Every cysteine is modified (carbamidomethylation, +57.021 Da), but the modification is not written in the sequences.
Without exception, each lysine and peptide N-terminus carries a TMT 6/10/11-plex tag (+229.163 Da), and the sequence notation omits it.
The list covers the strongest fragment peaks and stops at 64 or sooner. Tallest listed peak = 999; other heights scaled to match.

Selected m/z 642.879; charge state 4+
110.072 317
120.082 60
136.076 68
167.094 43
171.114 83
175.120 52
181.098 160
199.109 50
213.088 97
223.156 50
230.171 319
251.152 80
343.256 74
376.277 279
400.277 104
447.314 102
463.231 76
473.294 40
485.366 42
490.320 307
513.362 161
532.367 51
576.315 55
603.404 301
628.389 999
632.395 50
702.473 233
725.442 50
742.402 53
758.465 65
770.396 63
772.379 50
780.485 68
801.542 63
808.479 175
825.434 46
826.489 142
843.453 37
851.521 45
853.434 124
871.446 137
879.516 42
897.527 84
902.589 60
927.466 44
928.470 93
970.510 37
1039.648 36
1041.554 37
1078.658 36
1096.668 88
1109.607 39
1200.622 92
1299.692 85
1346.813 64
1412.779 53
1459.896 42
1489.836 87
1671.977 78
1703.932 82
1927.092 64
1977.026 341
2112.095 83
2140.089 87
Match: LGLDPTAPDIHIGHTVVLNK
Chance of being right: 99%
Next best: none close
Formula: C111[13C]8H196N28[15N]2O32; Theoretical neutral mass: 2567.4841 Da; Matched intensity: 68%; Bonds covered: 17 of 19; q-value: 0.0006; Species: Cupriavidus necator; Neutral mass: 2567.487 Da; Order not shown by the fragments: P8-D9, H11-I12
Annotated peaks: y_1 376.277; y_2 490.320; y_3 603.404; y_4 702.473; y_5 801.542; y_6 902.589; y_7 1039.648; y_8 1096.668; y_10 1346.813; y_11 1459.896; y_13 1671.977; b_1 343.256; b_2 400.277; b_3 513.362; b_4 628.389; b_5 725.442; b_6 826.489; b_7 897.527; b_9 1109.607; y_2-NH3 473.294; y_8-H2O 1078.658; b_6-H2O 808.479; b_7-H2O 879.516; a_3 485.366; GL internal 171.114; PT-H2O internal 181.098; PT internal 199.109; DP internal 213.088; IH-CO internal 223.156; IH internal 251.152; PDIH internal 463.231; PDIHI internal 576.315; immonium H 110.072; cleaved tag 230.171

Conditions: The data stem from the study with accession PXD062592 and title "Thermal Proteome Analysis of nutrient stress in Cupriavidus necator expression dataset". Sample source (organism): Cupriavidus necator H16. Recorded for this sample: strain: H16; material: cells. The proteins had been digested by trypsin. The mass spectrometer used for acquisition was Q Exactive. Multiply charged fragments may be listed at their singly charged m/z, since the data were charge-deconvoluted.